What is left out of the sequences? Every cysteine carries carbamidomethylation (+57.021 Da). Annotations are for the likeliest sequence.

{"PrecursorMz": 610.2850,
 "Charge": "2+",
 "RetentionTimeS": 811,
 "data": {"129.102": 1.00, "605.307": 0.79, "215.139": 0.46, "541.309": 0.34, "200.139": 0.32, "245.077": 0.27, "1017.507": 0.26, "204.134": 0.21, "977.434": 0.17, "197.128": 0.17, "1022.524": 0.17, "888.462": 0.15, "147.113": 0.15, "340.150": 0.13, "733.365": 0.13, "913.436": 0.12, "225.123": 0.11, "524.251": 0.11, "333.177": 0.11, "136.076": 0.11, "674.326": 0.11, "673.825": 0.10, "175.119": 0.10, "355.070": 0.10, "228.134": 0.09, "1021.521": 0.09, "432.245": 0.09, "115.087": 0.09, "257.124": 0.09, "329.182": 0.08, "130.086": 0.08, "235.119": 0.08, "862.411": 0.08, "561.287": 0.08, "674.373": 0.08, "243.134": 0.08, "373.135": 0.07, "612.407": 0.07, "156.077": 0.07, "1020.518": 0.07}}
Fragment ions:
mz,ion
175.119,y(1)
605.307,y(5)
733.365,y(6)
862.411,y(7)
977.434,y(8)
243.134,b(2)
541.309,y(5)-CH4SO
913.436,y(8)-CH4SO
225.123,b(2)-H2O
340.150,b(3)-H2O
215.139,a(2)
373.135,int DEQ
Candidate: EIDEQPSVM[Oxidation]R (prob. 99%)
Mods: oxidation on M9 | Precursor error: +0.3 ppm | Matched intensity: 37% | Backbone bonds with an ion: 5 of 9 | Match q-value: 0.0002 | Precursor neutral mass: 1218.555 Da
Probably mixed in: AKEDVIEVEGK/2 at m/z 608.82, with y(1) 147.113, b(2) 200.139, y(2) 204.134, b(3) 329.182, y(3) 333.177, y(4) 432.245, y(5) 561.287, y(6) 674.373, y(8) 888.462, y(9) 1017.507

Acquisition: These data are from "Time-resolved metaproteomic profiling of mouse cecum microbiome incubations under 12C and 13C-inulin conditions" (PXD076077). Digestion of the proteins employed trypsin. Fragment spectra were generated by HCD and measured on Orbitrap Fusion.